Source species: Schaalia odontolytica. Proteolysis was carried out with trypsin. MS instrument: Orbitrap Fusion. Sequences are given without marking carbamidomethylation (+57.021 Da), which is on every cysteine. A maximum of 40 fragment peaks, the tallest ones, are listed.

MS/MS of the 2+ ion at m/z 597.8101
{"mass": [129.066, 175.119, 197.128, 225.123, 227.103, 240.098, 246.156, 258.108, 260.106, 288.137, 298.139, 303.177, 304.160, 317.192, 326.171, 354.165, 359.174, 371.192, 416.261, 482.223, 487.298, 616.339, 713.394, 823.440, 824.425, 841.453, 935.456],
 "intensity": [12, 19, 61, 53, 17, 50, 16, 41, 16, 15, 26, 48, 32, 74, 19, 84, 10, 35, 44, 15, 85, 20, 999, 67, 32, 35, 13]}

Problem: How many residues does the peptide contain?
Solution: The peptide has 11 residues.

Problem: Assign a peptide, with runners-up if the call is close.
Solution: [-17.0265]-QLEQPEAVAAR (very high, 99%)

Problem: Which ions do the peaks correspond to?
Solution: 175.119 (y1+), 246.156 (y2+), 317.192 (y3+), 416.261 (y4+), 487.298 (y5+), 616.339 (y6+), 713.394 (y7+), 841.453 (y8+), 225.123 (b2+), 354.165 (b3+), 482.223 (b4+), 823.440 (y8-H2O+), 824.425 (y8-NH3+), 197.128 (a2+), 326.171 (a3+), 227.103 (internal PE), 240.098 (internal EQ-H2O), 258.108 (internal EQ), 298.139 (internal PEA), 371.192 (internal LEQ)

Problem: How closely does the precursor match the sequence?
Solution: The calculated value is m/z 597.8093, and the resulting error is +1.3 ppm.

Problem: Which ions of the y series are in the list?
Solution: y1, y2, y3, y4, y5, y6, y7 and y8.